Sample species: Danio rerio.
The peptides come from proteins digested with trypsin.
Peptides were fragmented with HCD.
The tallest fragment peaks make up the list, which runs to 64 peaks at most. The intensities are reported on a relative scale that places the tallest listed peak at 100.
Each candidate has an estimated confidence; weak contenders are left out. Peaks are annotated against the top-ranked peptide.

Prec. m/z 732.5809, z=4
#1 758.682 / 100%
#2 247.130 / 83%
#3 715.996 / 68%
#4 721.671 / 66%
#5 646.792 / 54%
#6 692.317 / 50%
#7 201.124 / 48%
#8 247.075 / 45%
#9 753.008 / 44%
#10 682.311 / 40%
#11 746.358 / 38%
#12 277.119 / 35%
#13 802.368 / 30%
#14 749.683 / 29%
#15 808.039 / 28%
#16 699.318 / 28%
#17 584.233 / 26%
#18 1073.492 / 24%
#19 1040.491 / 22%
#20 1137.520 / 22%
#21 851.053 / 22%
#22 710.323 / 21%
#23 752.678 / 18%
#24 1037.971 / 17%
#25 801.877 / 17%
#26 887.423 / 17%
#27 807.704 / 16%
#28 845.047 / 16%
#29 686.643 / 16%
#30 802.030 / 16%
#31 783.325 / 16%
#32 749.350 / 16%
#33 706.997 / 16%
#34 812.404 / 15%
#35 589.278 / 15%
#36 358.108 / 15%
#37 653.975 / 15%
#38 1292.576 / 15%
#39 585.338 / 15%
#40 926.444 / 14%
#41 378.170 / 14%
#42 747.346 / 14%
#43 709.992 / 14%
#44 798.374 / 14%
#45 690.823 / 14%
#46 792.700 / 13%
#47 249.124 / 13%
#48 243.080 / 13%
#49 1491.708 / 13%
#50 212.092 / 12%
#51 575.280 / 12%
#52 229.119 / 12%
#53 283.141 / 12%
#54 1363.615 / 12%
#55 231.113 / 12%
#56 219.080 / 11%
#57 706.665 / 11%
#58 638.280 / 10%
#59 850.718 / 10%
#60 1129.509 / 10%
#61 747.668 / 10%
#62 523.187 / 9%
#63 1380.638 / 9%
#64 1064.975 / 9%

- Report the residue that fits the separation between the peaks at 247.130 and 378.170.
  The two peaks differ by 131.040; this matches methionine (M), residue mass 131.040.

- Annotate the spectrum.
  y2	247.13
y3	378.17
b6	699.32
b7	812.40
b8	926.44
b9	1040.49
b10++	589.28
b11	1292.58
b11++	646.79
b12	1363.62
b12++	682.31
b13	1491.71
b13++	746.36
b16++	887.42
b18+++	653.98
b19++	1037.97
b19+++	692.32
b20++	1073.49
b20+++	716.00
b21++	1137.52
b21+++	758.68
b22+++	807.70
b23+++	850.72
y2-H2O	229.12
b11-NH3++	638.28
b20-NH3++	1064.98
internal-MD-CO	219.08
internal-MD	247.08
internal-FE-CO	249.12
internal-FE	277.12
internal-PGQ	283.14
internal-FEMD	523.19
internal-PGQGED	584.23
b22+++ iso1	808.04
b23+++ iso1	851.05

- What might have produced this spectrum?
  RNEANNINNHDAKPGQGEDAQFEMDI (confidence 0.99)

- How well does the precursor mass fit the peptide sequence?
  m/z calculated: 732.5798. Resulting error: +1.5 ppm.

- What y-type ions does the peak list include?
  y2 and y3.

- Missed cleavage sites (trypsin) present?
  1 found, after R1.

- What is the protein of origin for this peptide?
  Eukaryotic translation initiation factor 4E-binding protein 2 (eif4ebp2, Q6NYL2), residues 88 to 113.